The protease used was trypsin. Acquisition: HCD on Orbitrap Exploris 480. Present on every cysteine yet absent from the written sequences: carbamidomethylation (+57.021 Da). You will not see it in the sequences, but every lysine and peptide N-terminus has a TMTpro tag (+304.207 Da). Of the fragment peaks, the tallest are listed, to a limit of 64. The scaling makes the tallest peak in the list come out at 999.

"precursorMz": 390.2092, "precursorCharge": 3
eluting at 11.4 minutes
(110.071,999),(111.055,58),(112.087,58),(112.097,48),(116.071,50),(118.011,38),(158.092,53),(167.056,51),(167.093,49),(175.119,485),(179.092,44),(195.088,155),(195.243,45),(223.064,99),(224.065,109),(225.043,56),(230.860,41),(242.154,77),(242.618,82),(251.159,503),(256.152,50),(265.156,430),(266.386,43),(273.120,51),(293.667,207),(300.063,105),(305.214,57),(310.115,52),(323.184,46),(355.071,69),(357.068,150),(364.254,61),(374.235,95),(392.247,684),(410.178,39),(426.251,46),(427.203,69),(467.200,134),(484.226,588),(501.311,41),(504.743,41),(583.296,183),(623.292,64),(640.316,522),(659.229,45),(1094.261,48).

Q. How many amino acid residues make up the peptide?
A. It contains 8 residues.

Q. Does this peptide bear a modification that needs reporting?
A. Modifications to report: none.

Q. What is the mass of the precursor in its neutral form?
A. From (m/z − 1.00728) × 3 we get 1167.606 Da.

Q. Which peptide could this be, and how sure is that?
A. SHGVGHDR (99%)

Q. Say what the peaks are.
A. 175.12 y(1); 427.20 y(3); 484.23 y(4); 242.62 y(4)^2+; 583.30 y(5); 640.32 y(6); 392.25 b(1); 265.16 b(2)^2+; 293.67 b(3)^2+; 158.09 y(1)-NH3; 273.12 y(2)-NH3; 410.18 y(3)-NH3; 467.20 y(4)-NH3; 623.29 y(6)-NH3; 256.15 b(2)-H2O^2+; 364.25 a(1); 501.31 a(2); 167.09 internal HG-CO; 195.09 internal HG; 310.12 internal GHD; 110.07 imm. H; 112.09 imm. R-NH3; 305.21 cleaved tag